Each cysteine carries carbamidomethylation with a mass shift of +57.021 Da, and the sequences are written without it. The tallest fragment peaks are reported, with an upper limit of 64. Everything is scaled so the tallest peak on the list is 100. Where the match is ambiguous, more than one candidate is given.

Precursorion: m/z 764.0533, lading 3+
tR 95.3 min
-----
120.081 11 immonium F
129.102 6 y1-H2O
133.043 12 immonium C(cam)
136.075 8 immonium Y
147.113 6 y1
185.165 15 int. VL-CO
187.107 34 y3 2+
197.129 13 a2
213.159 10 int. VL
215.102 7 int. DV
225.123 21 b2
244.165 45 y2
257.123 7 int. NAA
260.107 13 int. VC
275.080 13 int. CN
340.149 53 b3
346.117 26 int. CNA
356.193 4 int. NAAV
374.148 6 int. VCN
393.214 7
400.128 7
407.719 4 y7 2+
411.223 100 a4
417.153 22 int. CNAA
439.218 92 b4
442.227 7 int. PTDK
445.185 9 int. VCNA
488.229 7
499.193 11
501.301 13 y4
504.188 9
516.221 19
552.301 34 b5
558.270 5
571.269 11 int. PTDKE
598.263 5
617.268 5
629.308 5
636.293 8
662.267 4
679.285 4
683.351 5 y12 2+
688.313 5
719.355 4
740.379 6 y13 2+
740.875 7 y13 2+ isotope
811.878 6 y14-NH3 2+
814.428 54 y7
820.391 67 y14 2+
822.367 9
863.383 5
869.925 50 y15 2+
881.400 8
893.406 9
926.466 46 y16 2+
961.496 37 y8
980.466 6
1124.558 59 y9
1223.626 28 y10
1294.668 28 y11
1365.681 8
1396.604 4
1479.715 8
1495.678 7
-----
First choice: (pyro)-QLDVLVCNAAVYFPTDKEPK
Estimated probability: 0.99
Formula: C104H160N24O32S
Mass error: +1.3 ppm
Intensity explained: 85%
Cleavages seen: 16 of 19
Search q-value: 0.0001
From protein: NADPH-protochlorophyllide oxidoreductase (AXG93_3825s1070, A0A176W842)
Residues: 167-186
Protein's organism: Marchantia polymorpha
Precursor neutral mass: 2289.138 Da
Order taken from the database: Q1-L2, P14-D16

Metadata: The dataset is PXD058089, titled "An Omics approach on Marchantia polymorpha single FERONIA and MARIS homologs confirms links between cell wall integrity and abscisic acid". Sample: Marchantia polymorpha. Experimental condition: run type: fraction series; material: thallus with rhizoids; pooled conditions: Tak-1, Tak-2, Mpfer-1, Mpmri-1; extract: strong cation exchange fractionation; fraction: SCX fraction 5. enzyme=trypsin. Fragment spectra were generated by HCD and measured on Q Exactive Plus.